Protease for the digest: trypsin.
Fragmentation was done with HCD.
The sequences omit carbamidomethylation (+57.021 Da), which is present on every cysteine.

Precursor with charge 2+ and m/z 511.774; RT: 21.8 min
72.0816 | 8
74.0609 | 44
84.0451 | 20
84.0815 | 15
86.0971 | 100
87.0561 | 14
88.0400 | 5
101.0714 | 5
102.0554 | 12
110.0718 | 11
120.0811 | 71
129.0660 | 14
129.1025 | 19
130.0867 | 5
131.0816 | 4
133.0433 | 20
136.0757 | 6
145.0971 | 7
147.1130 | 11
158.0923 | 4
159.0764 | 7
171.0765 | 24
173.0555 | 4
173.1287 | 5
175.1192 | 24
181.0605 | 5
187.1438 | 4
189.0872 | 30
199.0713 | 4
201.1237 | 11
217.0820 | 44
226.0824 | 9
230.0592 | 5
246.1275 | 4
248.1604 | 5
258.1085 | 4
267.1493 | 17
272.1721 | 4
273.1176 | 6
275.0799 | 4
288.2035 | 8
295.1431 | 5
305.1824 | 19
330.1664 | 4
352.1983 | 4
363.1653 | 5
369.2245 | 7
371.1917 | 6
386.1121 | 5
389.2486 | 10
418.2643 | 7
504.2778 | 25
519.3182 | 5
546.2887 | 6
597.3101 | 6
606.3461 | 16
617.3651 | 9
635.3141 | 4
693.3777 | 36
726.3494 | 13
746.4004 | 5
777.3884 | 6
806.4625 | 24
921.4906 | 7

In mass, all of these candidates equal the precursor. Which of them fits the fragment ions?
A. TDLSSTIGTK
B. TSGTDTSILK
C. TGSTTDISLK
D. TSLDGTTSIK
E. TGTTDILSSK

Answer: A
Matched ions (b and y): 11 for A, 3 for B, 3 for C, 4 for D and 3 for E.

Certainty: 99%
Labelled peaks: {"147.1130": "y1", "248.1604": "y2", "305.1824": "y3", "418.2643": "y4", "519.3182": "y5", "606.3461": "y6", "693.3777": "y7", "806.4625": "y8", "921.4906": "y9", "217.0820": "b2", "330.1664": "b3", "129.1025": "y1-H2O", "130.0867": "y1-NH3", "199.0713": "b2-H2O", "74.0609": "a1", "189.0872": "a2", "131.0816": "int(GT-CO)", "159.0764": "int(GT)", "173.1287": "int(LS-CO)", "201.1237": "int(LS)", "84.0815": "K-NH3 immonium", "86.0971": "L/I immonium", "88.0400": "D immonium"}